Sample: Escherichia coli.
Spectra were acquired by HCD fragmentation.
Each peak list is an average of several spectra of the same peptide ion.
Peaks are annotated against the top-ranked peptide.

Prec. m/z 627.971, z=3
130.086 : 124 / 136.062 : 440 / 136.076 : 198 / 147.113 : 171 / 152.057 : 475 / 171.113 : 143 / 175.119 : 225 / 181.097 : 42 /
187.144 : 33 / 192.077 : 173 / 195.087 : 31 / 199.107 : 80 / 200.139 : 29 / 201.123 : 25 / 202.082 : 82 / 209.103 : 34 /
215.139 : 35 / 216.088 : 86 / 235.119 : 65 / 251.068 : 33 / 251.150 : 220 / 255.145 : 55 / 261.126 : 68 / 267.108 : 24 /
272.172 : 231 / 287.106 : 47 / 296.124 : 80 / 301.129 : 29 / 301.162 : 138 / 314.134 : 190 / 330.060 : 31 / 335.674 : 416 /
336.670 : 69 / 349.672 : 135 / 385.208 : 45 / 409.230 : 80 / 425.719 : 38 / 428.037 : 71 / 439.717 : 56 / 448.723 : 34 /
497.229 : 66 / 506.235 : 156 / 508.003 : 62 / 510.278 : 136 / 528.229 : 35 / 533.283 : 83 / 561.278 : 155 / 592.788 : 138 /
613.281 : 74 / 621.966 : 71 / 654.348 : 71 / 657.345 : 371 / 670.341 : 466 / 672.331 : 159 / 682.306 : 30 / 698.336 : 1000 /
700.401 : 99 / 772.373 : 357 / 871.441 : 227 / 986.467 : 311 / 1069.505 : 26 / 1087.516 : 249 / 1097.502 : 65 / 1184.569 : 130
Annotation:
- 136.076: imm Y
- 171.113: int PT-CO
- 175.119: y1
- 181.097: int PT-H2O
- 199.107: int PT
- 235.119: int HP
- 255.145: y2-NH3
- 261.126: int PY
- 272.172: y2
- 296.124: int PTD-H2O
- 301.129: int YH
- 301.162: b3
- 314.134: int PTD
- 349.672: b6++
- 409.230: y3
- 439.717: b8-H2O++
- 448.723: b8++
- 497.229: b9-H2O++
- 506.235: b9++
- 510.278: y4
- 528.229: int PTDVD
- 533.283: a5
- 561.278: b5
- 592.788: y10++
- 613.281: b11++
- 621.966: p-H2O+++
- 657.345: y5
- 670.341: a6
- 698.336: b6
- 772.373: y6
- 871.441: y7
- 986.467: y8
- 1069.505: y9-H2O
- 1087.516: y9
- 1184.569: y10
Sequence: GSRPYHPTDVDFTHPR 0.99
Formula: C83H120N26O25
Calculated mass: 1880.8918 Da
Cleavages seen: 12 of 15
Taxon: Escherichia coli